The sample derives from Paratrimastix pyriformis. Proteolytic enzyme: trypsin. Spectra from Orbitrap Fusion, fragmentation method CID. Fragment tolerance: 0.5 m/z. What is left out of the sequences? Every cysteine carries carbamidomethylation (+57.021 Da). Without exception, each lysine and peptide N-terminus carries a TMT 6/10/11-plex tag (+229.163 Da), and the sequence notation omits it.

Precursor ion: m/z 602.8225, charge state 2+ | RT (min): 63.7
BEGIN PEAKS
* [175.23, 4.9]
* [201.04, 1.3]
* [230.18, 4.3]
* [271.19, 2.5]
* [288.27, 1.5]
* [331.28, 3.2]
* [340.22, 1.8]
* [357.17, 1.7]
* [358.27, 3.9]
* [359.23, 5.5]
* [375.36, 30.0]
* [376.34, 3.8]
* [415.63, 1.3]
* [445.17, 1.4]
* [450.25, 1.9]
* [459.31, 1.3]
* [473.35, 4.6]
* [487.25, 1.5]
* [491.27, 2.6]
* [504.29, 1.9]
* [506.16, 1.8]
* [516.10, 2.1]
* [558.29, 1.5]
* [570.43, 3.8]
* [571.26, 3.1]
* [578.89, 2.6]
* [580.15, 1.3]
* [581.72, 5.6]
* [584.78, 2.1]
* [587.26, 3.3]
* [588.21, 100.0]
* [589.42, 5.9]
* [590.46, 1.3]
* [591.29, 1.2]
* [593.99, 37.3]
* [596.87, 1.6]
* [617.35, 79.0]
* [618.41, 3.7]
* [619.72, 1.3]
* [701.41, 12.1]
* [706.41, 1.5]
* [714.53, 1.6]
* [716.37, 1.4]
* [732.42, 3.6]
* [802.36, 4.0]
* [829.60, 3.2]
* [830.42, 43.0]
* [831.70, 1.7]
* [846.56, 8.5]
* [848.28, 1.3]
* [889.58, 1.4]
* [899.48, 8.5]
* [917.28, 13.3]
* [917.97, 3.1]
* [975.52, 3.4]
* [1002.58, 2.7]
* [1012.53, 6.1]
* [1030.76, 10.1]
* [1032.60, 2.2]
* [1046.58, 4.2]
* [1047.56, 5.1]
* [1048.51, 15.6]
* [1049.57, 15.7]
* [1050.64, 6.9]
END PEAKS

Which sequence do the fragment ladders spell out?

Precursor neutral mass is 1203.630 Da (m/z 602.8225, charge state 2+).

The y series goes from the C-terminus, and its starting value is water plus a proton (19.018):
y1 175.23: +156.21 = R
y3 375.36: +200.13 = a gap consistent with A + E, or L/I + S, or T + V
y5 617.35: +241.99 = a gap consistent with E + L/I, or N + Q
y6 732.42: +115.07 = D
y7 846.56: +114.14 = N
Interval from the last y ion to the full peptide (MH+): 358.08 = E with the terminal +229.16

b fragments, read from the N-terminus, starting with one proton (1.007):
b1 359.23: +358.22 = E with the terminal +229.16
b2 473.35: +114.12 = N
b3 588.21: +114.86 = D
b4 701.41: +113.20 = L/I
b5 830.42: +129.01 = E
b6 917.28: +86.86 = S
b7 1030.76: +113.48 = L/I
Going from the last b ion to the whole peptide (MH+ minus water): 155.87 = R

The peptide assignment is ENDIESLR, for which the calculated mass is 1203.630 Da. The ladders do not distinguish L from I.

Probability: 0.99
Interpreted peaks:
y1	175.23
y2-17	271.19
a1	331.28
b1	359.23
y3	375.36
y3 M+1	376.34
b2	473.35
b3-18	570.43
b3	588.21
p-18^2+	593.99
y5	617.35
y5 M+1	618.41
b4	701.41
y6	732.42
a5	802.36
b5	830.42
y7	846.56
b6-18	899.48
b6	917.28
a7	1002.58
b7-18	1012.53
b7	1030.76